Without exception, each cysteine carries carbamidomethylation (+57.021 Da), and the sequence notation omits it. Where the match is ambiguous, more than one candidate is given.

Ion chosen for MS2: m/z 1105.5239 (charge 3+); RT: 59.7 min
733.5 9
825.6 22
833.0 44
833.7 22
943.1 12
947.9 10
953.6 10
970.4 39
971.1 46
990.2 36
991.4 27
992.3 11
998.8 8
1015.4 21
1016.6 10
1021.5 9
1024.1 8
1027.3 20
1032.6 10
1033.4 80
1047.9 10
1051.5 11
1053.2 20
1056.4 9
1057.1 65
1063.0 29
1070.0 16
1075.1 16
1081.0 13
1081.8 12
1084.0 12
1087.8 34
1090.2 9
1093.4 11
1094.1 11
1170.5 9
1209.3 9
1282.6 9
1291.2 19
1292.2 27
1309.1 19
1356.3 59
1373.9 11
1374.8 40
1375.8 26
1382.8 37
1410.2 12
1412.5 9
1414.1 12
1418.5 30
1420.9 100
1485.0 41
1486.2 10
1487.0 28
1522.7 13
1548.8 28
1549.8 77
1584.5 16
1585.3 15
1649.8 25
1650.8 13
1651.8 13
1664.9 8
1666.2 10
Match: SALAHALQSSRHDCDLLREQYEEEQEAK via the M+1 peak
Match probability: 0.40
Close rivals: none in contention
Observed mass: 3313.550 Da (M+1 peak)
Peak identities: 733.5 -> y6, 825.6 -> b15^2, 833.0 -> y13^2, 970.4 -> y15^2, 990.2 -> b25^3, 1081.0 -> b19^2, 1282.6 -> y10, 1291.2 -> b22^2, 1374.8 -> b13, 1375.8 -> b13+i, 1548.8 -> b26^2, 1584.5 -> b27^2, 1649.8 -> b15, 1650.8 -> b15+i, 1664.9 -> y13

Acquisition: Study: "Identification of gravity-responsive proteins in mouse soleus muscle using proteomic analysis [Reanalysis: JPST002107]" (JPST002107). The sample under study is from Mus musculus. The protease here was trypsin. The instrument was LTQ Orbitrap Elite, and the fragmentation method was CID. Fragments were measured at unit resolution, so match them within 0.5 m/z.